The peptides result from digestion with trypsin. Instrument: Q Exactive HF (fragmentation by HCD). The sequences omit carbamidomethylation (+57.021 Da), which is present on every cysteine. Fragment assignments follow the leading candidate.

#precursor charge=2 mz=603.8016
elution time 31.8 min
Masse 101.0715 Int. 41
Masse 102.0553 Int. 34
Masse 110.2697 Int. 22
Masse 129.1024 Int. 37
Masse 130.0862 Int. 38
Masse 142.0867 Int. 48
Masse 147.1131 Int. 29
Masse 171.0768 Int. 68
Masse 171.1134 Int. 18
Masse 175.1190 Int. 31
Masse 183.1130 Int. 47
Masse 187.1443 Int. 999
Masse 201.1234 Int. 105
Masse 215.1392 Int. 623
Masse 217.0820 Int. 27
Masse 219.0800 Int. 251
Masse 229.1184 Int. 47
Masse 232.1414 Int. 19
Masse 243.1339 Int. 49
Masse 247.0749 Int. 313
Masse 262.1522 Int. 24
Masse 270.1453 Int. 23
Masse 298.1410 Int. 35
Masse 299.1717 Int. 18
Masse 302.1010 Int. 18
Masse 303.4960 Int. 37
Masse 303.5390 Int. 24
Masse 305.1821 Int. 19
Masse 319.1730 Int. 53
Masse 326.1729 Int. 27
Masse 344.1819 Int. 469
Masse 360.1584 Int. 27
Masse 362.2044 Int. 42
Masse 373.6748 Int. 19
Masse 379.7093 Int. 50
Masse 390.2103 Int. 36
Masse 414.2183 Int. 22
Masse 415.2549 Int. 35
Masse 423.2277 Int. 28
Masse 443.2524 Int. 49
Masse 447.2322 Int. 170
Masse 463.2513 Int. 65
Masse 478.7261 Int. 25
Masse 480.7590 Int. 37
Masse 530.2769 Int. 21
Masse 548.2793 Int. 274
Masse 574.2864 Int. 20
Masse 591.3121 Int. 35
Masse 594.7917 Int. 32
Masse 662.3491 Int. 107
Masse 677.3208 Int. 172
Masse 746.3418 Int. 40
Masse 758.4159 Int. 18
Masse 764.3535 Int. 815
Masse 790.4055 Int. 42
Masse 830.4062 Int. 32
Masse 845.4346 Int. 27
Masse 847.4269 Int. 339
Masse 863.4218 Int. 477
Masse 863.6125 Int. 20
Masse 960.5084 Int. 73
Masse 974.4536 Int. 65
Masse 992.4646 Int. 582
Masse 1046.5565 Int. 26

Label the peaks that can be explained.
[(175.1190, "y1 +R"), (232.1414, "y2 +G"), (319.1730, "y3 +S"), (390.2103, "y4 +A"), (447.2322, "y5 +G"), (548.2793, "y6 +T"), (677.3208, "y7 +E"), (764.3535, "y8 +S"), (863.4218, "y9 +V"), (992.4646, "y10 +E"), (215.1392, "b2 +TL"), (344.1819, "b3 +E"), (443.2524, "b4 +V"), (530.2769, "b5 +S"), (746.3418, "y8-H2O"), (373.6748, "y8-H2O++"), (974.4536, "y10-H2O"), (326.1729, "b3-H2O"), (187.1443, "a2"), (415.2549, "a4"), (594.7917, "prec-H2O++"), (201.1234, "internal-EV-CO"), (217.0820, "internal-SE"), (229.1184, "internal-EV"), (243.1339, "internal-LE"), (102.0553, "imm. E")]

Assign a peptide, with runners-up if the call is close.
1. TLEVSETGASGR: 0.99

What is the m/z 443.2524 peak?
The signal at m/z 443.2524 corresponds to b4, namely the first 4 residues (TLEV), charge 1+.

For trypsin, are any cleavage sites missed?
No missed cleavages.

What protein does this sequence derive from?
SpoIID/LytB domain-containing protein (KB449_07910, A0ABT6TDH8, Cohnella hashimotonis), residues 550 to 561.

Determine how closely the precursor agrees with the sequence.
We calculate m/z 603.8017, so the error is -0.1 ppm.